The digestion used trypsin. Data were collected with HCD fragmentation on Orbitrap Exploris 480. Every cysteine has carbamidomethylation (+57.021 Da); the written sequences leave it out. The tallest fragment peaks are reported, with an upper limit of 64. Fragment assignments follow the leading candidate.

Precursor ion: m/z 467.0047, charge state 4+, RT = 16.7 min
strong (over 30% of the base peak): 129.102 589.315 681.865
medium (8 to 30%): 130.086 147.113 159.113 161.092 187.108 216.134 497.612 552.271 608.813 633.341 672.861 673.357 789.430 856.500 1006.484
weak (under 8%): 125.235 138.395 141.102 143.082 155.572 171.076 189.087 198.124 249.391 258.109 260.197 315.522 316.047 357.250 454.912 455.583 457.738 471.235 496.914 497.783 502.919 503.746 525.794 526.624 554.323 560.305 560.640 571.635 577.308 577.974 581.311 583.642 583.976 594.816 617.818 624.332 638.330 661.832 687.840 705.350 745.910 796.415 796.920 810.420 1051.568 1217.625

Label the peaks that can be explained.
{"y1-H2O": 129.102, "y1-NH3": 130.086, "y1": 147.113, "a2": 159.113, "ST-CO internal": 161.092, "ST-H2O internal": 171.076, "b2": 187.108, "ST internal": 189.087, "SK-H2O internal": 198.124, "SK internal": 216.134, "y2": 260.197, "y3": 357.250, "y13³⁺": 454.912, "y14³⁺": 497.612, "y10²⁺": 525.794, "y15³⁺": 526.624, "y16³⁺": 560.305, "y11-NH3²⁺": 581.311, "y17³⁺": 589.315, "y12-H2O²⁺": 624.332, "y12²⁺": 633.341, "y13-H2O²⁺": 672.861, "y13-NH3²⁺": 673.357, "y13²⁺": 681.865, "y14²⁺": 745.910, "y15²⁺": 789.430, "y8": 856.500}

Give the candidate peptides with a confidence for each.
VSTSKPSQGHGQRSAPLK
Confidence: 0.99
Alternative assignments: none